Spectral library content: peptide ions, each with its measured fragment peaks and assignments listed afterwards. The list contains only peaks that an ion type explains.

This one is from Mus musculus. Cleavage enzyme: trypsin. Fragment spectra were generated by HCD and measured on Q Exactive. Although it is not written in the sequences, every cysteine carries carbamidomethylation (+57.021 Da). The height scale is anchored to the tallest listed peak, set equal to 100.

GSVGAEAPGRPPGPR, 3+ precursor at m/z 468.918
101.0713 20 int. GA-CO
102.0553 6 immonium E
112.0873 3 immonium R-NH3
117.0662 4 a2
129.0661 7 int. GA
129.1025 21 int. VG-CO
145.0609 6 b2
155.0820 3 int. PG
157.0975 6 int. VG
175.1192 12 y1
226.1189 13 b3-H2O
283.1440 4 b4-H2O
408.7282 5 y8-NH3^2+
417.2417 15 y8^2+
452.7598 23 y9^2+
517.2820 16 y10^2+
523.2994 6 y5
544.2879 3 y11-NH3^2+
552.8002 18 y11^2+
581.3107 100 y12^2+
630.8448 11 y13^2+
816.4507 7 y8-NH3
Posterior probability: 0.99